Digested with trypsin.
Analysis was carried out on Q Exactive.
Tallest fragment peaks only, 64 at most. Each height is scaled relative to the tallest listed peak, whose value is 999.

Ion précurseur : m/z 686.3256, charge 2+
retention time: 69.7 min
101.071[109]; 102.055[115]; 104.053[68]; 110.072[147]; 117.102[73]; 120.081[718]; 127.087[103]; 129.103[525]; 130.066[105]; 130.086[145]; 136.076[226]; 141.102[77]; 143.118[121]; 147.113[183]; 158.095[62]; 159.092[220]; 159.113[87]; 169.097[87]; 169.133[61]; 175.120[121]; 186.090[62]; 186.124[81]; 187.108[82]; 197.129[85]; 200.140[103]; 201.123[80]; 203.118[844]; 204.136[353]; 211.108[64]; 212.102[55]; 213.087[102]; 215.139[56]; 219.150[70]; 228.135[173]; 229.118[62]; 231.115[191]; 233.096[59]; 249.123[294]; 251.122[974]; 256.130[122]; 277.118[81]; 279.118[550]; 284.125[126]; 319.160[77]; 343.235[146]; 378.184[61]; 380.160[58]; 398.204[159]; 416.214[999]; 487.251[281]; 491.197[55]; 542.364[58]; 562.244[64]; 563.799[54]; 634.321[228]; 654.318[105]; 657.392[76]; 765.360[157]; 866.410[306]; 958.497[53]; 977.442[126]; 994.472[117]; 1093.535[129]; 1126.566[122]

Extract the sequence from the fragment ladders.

The precursor, m/z 686.3256 with charge state 2+, has neutral mass 1370.637 Da.

y series, reading in from the C-terminus, initial value water plus a proton (19.018):
y1 147.113: +128.095 = K
y2 204.136: +57.023 = G
y3 319.160: +115.024 = D
y4 416.214: +97.054 = P
y5 487.251: +71.037 = A
y6 634.321: +147.070 = F
y7 765.360: +131.039 = M
y8 866.410: +101.050 = T
y9 994.472: +128.062 = Q
y10 1093.535: +99.063 = V
Subtracting the last y ion from MH+: 278.11 = a gap that may be D + Y, or F + M (this step gives no order)

b fragments, read from the N-terminus, starting with one proton (1.007):
b2 279.118: +278.111 = a gap that may be F + M (this step gives no order)
b3 378.184: +99.066 = V

Together the steps give [278.111 Da]VQTMFAPDGK, with each open stretch written as its mass.

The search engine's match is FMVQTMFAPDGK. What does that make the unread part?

278.111: FM, 278.109 by calculation
The peptide's calculated mass is 1370.636 Da.

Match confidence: secure
Assigned peaks:
416.214 → y_4
251.122 → a_2
120.081 → imm(F)
279.118 → b_2
129.103 → y_1-H2O
204.136 → y_2
866.410 → y_8
487.251 → y_5
634.321 → y_6
231.115 → internal MV
147.113 → y_1
228.135 → internal VQ
398.204 → y_4-H2O
765.360 → y_7
130.086 → y_1-NH3
1093.535 → y_10
284.125 → internal APD
977.442 → y_9-NH3
994.472 → y_9
101.071 → imm(Q)
200.140 → internal VQ-CO
213.087 → internal PD
169.097 → internal AP
187.108 → y_2-NH3
186.124 → y_2-H2O
141.102 → internal AP-CO
319.160 → y_3
104.053 → imm(M)
378.184 → b_3
233.096 → internal TM